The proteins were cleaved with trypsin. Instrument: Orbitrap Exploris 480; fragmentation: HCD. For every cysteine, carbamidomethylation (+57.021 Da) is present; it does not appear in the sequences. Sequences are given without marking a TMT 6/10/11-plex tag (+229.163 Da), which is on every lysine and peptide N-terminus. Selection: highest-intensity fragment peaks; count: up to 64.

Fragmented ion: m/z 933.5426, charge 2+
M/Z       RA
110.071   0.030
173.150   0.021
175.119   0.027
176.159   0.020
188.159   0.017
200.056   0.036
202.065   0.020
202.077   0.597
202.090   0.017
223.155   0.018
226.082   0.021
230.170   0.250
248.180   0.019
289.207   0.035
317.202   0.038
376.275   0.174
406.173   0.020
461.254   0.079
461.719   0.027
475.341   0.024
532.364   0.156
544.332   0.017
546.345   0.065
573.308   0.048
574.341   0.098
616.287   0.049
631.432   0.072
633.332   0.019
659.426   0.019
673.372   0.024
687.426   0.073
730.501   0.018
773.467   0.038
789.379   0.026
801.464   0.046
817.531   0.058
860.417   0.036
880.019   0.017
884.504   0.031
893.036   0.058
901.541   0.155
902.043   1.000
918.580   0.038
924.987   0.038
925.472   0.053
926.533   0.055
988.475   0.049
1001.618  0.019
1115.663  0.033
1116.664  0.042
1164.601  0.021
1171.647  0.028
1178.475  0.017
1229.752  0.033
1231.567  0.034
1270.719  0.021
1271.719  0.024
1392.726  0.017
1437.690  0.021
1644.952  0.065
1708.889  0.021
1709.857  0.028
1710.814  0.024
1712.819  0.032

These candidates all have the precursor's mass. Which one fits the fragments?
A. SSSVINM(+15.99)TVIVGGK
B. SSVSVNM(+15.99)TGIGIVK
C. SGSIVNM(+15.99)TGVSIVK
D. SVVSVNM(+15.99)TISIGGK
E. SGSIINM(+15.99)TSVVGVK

Answer: E, SGSIINM(+15.99)TSVVGVK.

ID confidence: 99%
Interpreted peaks:
m/z 230.170: whole tag
m/z 289.207: a1
m/z 317.202: b1
m/z 376.275: y1
m/z 461.254: b3
m/z 475.341: y2
m/z 532.364: y3
m/z 546.345: a4
m/z 574.341: b4
m/z 631.432: y4
m/z 659.426: a5
m/z 687.426: b5
m/z 730.501: y5
m/z 773.467: a6
m/z 801.464: b6
m/z 817.531: y6
m/z 884.504: b7-CH4SO
m/z 901.541: prec-CH4SO(2+)
m/z 918.580: y7
m/z 1001.618: y8-CH4SO
m/z 1115.663: y9-CH4SO
m/z 1116.664: y9-CH4SO 13C
m/z 1171.647: b10-CH4SO
m/z 1270.719: b11-CH4SO
m/z 1271.719: b11-CH4SO 13C